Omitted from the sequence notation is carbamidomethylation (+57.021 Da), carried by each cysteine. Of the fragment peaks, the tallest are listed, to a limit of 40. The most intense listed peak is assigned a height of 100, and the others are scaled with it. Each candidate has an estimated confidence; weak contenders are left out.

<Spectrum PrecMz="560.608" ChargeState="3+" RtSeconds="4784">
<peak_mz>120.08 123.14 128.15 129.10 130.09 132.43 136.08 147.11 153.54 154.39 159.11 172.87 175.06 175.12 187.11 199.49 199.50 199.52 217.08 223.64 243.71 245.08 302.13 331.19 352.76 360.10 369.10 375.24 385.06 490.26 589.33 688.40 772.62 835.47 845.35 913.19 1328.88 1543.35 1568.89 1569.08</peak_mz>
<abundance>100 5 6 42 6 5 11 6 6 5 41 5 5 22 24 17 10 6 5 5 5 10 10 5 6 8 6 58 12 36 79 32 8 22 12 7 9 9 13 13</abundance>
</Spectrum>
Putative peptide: SVDEDVAEFVVDSLR, probability 0.99
Modifications: none
Elemental formula: C72H114N18O28
Calculated monoisotopic mass: 1678.8050 Da
Assigned peaks: 175.12 y1; 375.24 y3; 490.26 y4; 589.33 y5; 688.40 y6; 835.47 y7; 187.11 b2; 302.13 b3; 845.35 b8; 159.11 a2; 217.08 DE-CO internal; 245.08 DE internal; 360.10 DED internal; 120.08 imm F

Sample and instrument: The analysed material came from Schistosoma mansoni. Protein cleavage by trypsin.